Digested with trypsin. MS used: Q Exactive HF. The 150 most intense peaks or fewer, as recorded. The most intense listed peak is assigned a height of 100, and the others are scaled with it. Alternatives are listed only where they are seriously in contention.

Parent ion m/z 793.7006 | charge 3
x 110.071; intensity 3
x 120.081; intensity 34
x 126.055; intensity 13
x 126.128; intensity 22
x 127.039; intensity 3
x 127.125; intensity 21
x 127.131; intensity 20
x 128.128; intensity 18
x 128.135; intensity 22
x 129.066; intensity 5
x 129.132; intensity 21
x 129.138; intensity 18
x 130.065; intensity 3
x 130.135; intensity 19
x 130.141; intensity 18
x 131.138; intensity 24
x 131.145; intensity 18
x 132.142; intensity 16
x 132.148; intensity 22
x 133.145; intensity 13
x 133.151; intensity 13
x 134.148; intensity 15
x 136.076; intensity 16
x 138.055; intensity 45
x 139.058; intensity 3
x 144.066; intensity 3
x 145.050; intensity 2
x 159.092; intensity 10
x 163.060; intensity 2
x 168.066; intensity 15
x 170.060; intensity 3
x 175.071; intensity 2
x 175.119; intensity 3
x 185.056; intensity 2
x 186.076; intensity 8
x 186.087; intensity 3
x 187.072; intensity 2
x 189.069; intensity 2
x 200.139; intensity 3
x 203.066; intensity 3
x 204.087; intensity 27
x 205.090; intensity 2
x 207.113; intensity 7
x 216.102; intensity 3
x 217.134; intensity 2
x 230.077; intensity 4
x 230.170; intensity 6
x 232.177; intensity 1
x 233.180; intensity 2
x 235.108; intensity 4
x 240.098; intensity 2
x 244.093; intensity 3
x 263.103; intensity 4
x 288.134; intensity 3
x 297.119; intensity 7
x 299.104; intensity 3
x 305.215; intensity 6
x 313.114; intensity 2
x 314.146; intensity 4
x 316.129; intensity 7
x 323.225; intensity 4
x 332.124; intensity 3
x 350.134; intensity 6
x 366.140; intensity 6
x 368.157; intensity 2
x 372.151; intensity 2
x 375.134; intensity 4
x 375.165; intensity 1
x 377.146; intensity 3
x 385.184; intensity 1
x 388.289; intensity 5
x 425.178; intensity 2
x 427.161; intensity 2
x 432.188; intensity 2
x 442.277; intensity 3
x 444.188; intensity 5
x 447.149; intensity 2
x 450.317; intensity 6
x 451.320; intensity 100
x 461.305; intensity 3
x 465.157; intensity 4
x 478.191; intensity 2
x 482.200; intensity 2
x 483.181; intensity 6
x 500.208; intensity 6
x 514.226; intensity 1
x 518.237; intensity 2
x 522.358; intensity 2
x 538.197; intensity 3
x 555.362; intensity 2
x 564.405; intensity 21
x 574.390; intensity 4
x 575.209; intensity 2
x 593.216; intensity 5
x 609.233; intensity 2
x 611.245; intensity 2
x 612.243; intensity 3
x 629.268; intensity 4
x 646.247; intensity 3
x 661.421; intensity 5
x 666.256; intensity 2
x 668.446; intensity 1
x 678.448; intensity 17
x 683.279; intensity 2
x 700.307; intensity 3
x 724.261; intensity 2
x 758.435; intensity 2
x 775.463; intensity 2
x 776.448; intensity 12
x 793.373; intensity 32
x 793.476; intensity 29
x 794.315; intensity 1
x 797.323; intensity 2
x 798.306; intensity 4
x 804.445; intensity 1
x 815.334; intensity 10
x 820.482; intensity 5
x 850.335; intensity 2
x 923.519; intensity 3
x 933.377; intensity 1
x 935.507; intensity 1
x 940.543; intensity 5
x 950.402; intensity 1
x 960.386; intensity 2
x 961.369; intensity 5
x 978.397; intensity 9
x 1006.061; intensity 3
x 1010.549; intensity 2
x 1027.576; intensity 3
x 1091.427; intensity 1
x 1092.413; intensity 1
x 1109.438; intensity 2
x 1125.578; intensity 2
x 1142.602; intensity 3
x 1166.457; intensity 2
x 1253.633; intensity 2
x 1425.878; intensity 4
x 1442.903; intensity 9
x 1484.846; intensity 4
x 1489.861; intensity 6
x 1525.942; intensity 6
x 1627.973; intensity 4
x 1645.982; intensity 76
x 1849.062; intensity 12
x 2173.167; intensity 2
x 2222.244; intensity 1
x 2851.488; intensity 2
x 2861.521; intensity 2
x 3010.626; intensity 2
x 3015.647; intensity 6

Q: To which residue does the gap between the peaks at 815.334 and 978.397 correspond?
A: The difference is 163.063, which corresponds to tyrosine (Y), residue mass 163.063.

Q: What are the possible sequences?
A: {"WEQGQADYMGADSFDNIK[TMTpro]": "99%"}

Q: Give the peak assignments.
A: immonium F at 120.081 | reporter ion at 126.128 | reporter ion at 127.125 | reporter ion at 127.131 | reporter ion at 128.128 | reporter ion at 128.135 | internal GA at 129.066 | reporter ion at 129.132 | reporter ion at 129.138 | reporter ion at 130.135 | reporter ion at 130.141 | reporter ion at 131.138 | reporter ion at 131.145 | reporter ion at 132.142 | reporter ion at 132.148 | reporter ion at 133.145 | reporter ion at 133.151 | reporter ion at 134.148 | immonium Y at 136.076 | immonium W at 159.092 | internal DS-CO at 175.071 | internal DS-H2O at 185.056 | internal QG at 186.087 | internal AD at 187.072 | internal MG at 189.069 | internal DS at 203.066 | internal SF-CO at 207.113 | internal DN at 230.077 | internal SF at 235.108 | internal GAD at 244.093 | internal FD at 263.103 | a2 at 288.134 | cleaved tag at 305.215 | internal QGQ at 314.146 | b2 at 316.129 | internal ADY at 350.134 | internal GQAD at 372.151 | internal MGAD at 375.134 | internal FDN at 377.146 | internal QGQA at 385.184 | b3-NH3 at 427.161 | b3 at 444.188 | y1 at 451.320 | internal QADY at 478.191 | y2 at 564.405 | b5-NH3 at 612.243 | b5 at 629.268 | y3-NH3 at 661.421 | y3 at 678.448 | b6-NH3 at 683.279 | b6 at 700.307 | y4-H2O at 775.463 | y4-NH3 at 776.448 | b7-H2O at 797.323 | b7-NH3 at 798.306 | b7 at 815.334 | y5-NH3 at 923.519 | y5 at 940.543 | a8 at 950.402 | b8-H2O at 960.386 | b8-NH3 at 961.369 | b8 at 978.397 | y6-NH3 at 1010.549 | y6 at 1027.576 | b9-H2O at 1091.427 | b9-NH3 at 1092.413 | b9 at 1109.438 | y7-NH3 at 1125.578 | y7 at 1142.602 | b10 at 1166.457 | y9-NH3 at 1253.633

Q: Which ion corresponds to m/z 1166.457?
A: The ion at m/z 1166.457 is b10, corresponding to the first 10 residues (WEQGQADYMG), charge 1+.

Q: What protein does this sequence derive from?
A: Glycogenin-1 (Gyg1, O08730), residues 308 to 325.